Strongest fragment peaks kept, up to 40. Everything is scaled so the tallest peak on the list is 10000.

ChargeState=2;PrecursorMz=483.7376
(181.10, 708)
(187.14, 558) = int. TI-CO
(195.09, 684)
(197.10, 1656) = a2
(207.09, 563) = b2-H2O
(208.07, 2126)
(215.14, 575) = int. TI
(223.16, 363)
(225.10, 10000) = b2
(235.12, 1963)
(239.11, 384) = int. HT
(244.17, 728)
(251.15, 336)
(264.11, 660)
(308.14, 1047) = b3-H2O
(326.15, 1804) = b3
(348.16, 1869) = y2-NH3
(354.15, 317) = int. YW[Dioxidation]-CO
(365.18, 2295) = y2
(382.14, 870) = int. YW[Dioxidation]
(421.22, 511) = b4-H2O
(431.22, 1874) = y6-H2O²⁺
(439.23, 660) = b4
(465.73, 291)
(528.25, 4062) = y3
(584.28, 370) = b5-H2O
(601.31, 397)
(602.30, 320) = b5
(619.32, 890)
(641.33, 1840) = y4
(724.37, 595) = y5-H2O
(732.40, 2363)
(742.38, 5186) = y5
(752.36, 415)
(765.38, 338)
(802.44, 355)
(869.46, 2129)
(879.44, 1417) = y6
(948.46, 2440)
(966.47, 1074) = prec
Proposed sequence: SHTIYW[Dioxidation]K (probable)
Modified residues: dioxidation on W6 | Elemental formula: C45H63N11O13 | Share of listed intensity explained: 70% | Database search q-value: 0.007 | Protein: Acetyl-CoA carboxylase (ACC1, Q00955) | Protein positions: 671-677 | Taxon: Saccharomyces cerevisiae | Residues whose order the peaks leave open: W6-K7

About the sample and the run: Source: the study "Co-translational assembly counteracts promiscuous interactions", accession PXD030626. Material from Saccharomyces cerevisiae was analysed. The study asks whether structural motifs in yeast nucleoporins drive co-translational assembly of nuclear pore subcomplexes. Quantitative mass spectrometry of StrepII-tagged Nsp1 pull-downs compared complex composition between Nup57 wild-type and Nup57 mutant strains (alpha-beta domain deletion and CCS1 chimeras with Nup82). The sample: material: affinity pull-down eluate. Digested with trypsin. Instrument used: Orbitrap Fusion Lumos. Fragments with a clear isotope pattern were recalculated as singly charged ions.